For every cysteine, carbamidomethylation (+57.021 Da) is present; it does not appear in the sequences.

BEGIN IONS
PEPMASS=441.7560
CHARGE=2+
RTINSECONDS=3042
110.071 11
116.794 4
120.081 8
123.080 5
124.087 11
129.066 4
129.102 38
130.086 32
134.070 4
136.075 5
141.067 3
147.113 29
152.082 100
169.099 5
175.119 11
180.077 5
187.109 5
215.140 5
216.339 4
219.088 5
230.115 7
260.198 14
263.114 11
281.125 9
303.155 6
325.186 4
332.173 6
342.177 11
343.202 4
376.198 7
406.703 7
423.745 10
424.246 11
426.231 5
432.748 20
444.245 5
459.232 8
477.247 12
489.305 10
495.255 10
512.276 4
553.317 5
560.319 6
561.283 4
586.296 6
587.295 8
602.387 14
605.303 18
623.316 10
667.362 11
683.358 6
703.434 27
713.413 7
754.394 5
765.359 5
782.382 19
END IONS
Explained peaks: 147.113 [y1 +K]; 260.198 [y2 +I]; 489.305 [y4 +TQ]; 602.387 [y5 +L]; 703.434 [y6 +T]; 180.077 [b1 +[+42.0106]-H]; 281.125 [b2 +T]; 495.255 [b4 +LT]; 623.316 [b5 +Q]; 129.102 [y1-H2O]; 130.086 [y1-NH3]; 263.114 [b2-H2O]; 376.198 [b3-H2O]; 477.247 [b4-H2O]; 605.303 [b5-H2O]; 303.155 [b5-H2O++]; 152.082 [a1]; 432.748 [precursor-H2O++]; 215.140 [internal-TL]; 230.115 [internal-TQ]; 444.245 [internal-TLTQ]; 110.071 [imm. H]
Likeliest peptide: [+42.0106]-HTLTQIK (prob. 90%)
Backbone bonds with an ion: 6 of 6 | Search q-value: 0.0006 | Species: Mus musculus | Order taken from the database: none

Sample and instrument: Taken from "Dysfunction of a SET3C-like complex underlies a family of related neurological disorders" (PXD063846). Sample origin: Mus musculus. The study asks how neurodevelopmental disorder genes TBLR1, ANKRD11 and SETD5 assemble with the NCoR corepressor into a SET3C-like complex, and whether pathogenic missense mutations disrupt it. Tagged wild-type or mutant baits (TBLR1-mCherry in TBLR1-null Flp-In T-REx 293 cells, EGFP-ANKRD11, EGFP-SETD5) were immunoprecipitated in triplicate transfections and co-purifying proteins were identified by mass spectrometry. Sample details: strain: Flp-In T-REx 293; material: cells; genotype: TBLR1 knockout; treatment: bait: wild-type TBLR1-mCherry. Digestion of the proteins employed trypsin. Fragmentation by HCD.